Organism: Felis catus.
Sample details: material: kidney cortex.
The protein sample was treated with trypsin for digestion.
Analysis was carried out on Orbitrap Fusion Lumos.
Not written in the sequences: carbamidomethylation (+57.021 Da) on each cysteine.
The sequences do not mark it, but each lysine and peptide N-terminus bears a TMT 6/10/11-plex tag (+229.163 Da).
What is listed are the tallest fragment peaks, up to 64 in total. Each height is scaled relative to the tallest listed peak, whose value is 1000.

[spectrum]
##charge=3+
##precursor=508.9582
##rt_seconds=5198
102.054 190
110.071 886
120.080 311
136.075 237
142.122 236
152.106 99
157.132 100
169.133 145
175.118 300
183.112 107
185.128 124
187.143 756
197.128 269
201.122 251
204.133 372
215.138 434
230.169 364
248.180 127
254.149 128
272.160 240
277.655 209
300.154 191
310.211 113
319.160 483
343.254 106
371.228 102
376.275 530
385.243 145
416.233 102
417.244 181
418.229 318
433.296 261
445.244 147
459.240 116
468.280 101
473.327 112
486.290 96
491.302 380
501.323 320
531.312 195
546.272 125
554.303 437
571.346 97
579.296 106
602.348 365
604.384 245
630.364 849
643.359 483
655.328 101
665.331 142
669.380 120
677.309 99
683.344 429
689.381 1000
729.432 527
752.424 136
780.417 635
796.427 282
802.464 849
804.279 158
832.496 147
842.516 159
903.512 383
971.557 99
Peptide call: VTAEVIEHLER
Est. probability: 99%
Calculated monoisotopic mass: 1523.8510 Da
Error: +1.1 ppm
Backbone bonds with an ion: 7 of 10
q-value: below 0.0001
Species: Felis catus
Observed mass: 1523.853 Da
Order not fixed by the main ion series: V1-A3, L9-E10
Annotated peaks:
102.054  Imm-E
110.071  Imm-H
175.118  y1
230.169  cleaved tag
277.655  y4 2+
300.154  int. AEV
417.244  y3
473.327  a3
501.323  b3
554.303  y4
602.348  b9-H2O 2+
630.364  b4
665.331  y5-H2O
683.344  y5
729.432  b5
796.427  y6
842.516  b6
971.557  b7